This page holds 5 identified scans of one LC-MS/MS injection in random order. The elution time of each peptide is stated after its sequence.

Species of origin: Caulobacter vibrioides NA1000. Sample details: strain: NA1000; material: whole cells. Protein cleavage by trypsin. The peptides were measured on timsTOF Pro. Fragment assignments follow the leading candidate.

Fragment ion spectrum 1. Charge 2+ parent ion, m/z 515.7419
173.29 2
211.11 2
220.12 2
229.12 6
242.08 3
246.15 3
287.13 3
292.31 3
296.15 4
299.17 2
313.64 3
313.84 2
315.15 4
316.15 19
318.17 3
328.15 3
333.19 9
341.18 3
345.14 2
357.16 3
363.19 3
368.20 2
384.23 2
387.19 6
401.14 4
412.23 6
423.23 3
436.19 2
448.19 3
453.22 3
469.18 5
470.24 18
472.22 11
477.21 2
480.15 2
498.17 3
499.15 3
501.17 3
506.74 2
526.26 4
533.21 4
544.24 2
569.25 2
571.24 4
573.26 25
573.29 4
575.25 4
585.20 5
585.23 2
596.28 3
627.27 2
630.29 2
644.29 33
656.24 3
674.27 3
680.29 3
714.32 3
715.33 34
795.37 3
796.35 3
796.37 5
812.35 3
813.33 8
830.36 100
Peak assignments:
- internal-ID, 229.12
- y2, 246.15
- y5++, 287.13
- b3, 316.15
- y3, 333.19
- b4, 387.19
- y4-NH3, 453.22
- y4, 470.24
- y9++, 472.22
- precursor-H2O++, 506.74
- y5, 573.26
- y6-NH3, 627.27
- y6, 644.29
- b7-H2O, 680.29
- y7, 715.33
- y8-H2O, 812.35
- y8-NH3, 813.33
- y8, 830.36
Peptide: SIDAACHSAR (prob. 0.99)
Recorded at 12.4 min

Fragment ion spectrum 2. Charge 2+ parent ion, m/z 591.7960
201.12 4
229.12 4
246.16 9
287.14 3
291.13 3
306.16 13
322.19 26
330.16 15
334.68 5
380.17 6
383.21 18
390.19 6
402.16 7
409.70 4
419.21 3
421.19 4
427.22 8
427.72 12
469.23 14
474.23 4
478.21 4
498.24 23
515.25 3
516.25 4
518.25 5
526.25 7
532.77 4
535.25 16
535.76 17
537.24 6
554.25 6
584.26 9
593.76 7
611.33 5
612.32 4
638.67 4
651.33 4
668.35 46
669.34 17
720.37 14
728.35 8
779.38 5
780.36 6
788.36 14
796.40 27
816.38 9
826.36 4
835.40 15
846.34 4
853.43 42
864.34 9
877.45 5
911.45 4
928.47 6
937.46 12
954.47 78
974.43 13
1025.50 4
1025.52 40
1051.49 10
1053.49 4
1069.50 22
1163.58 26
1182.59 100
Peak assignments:
- a2, 201.12
- b2, 229.12
- y2, 246.16
- internal-TGQ, 287.14
- b3, 330.16
- y6++, 334.68
- y3, 383.21
- y7-NH3++, 390.19
- internal-DTGQ, 402.16
- y8++, 427.22
- b9++, 469.23
- y4, 498.24
- b5, 515.25
- y10-H2O++, 526.25
- y10++, 535.25
- y10++ isotope, 535.76
- b6-H2O, 554.25
- y5, 611.33
- y6, 668.35
- y7-NH3, 779.38
- y7, 796.40
- y8, 853.43
- b9, 937.46
- y9, 954.47
- y10-H2O, 1051.49
- y10, 1069.50
- precursor, 1182.59
Peptide: IDTGQGLDHAR (prob. 0.99)
Recorded at 32.4 min

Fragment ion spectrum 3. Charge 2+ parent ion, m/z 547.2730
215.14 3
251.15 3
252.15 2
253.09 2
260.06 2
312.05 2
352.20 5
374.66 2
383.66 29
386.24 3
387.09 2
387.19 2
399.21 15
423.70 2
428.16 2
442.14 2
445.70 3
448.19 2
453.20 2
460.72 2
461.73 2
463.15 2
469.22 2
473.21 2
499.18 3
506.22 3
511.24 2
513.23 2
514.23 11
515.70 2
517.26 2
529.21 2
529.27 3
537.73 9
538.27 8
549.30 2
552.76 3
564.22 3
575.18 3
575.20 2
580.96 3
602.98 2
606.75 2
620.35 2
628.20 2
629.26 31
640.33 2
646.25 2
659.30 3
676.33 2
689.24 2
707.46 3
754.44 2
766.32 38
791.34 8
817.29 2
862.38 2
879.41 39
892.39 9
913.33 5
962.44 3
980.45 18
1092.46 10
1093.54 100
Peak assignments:
- b2, 215.14
- internal-LH, 251.15
- y6-H2O++, 374.66
- y6++, 383.66
- y3, 399.21
- y4, 514.23
- precursor-H2O++, 538.27
- y5, 629.26
- y6, 766.32
- y7-NH3, 862.38
- y7, 879.41
- y8-H2O, 962.44
- y8, 980.45
- precursor, 1093.54
Peptide: LTLHDDSHR (prob. 0.99)
Recorded at 13.9 min

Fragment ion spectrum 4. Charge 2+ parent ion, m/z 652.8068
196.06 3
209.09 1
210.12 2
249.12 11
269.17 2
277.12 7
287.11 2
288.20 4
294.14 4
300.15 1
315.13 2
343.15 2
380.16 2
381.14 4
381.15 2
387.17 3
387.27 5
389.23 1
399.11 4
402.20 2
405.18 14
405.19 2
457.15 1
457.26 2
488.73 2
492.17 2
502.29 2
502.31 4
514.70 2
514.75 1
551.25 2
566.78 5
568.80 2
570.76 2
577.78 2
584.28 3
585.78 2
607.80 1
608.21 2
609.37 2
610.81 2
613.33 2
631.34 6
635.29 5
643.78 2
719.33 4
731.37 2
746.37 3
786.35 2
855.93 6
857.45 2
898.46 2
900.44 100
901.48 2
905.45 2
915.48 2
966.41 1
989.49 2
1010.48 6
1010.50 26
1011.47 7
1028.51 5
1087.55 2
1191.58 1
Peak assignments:
- a2, 249.12
- b2, 277.12
- y2, 288.20
- b3-H2O, 387.17
- y3, 387.27
- y7++, 402.20
- b3, 405.18
- y4, 502.31
- y9++, 514.75
- y10-NH3++, 570.76
- y5-H2O, 613.33
- y5, 631.34
- y6, 746.37
- y8, 900.44
- y9-H2O, 1010.50
- y9-NH3, 1011.47
- y9, 1028.51
Peptide: FEQPGDEDVLR (prob. 0.99)
Recorded at 30.6 min

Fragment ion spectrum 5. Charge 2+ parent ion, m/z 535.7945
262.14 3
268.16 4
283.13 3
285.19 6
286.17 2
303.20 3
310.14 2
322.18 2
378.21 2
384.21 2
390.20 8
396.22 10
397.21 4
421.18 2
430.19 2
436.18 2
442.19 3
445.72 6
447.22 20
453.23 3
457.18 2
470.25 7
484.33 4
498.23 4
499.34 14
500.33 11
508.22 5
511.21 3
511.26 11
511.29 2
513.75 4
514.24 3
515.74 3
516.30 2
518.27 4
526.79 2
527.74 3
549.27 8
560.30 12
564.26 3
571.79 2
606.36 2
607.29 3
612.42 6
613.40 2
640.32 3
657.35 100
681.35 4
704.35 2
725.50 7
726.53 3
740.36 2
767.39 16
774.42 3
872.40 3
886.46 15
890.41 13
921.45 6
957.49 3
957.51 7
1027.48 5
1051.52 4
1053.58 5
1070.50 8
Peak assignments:
- y2, 262.14
- b3-H2O, 268.16
- b3, 286.17
- y7-H2O++, 384.21
- y3, 390.20
- b4-H2O, 396.22
- b4-NH3, 397.21
- y4-NH3, 430.19
- y4, 447.22
- y9-H2O++, 470.25
- b5, 511.29
- precursor-H2O++, 526.79
- y5, 560.30
- b6-H2O, 606.36
- y6-NH3, 640.32
- y6, 657.35
- y8, 886.46
- y9, 957.51
Peptide: LATQPIGQDK (prob. 0.99)
Recorded at 29.7 min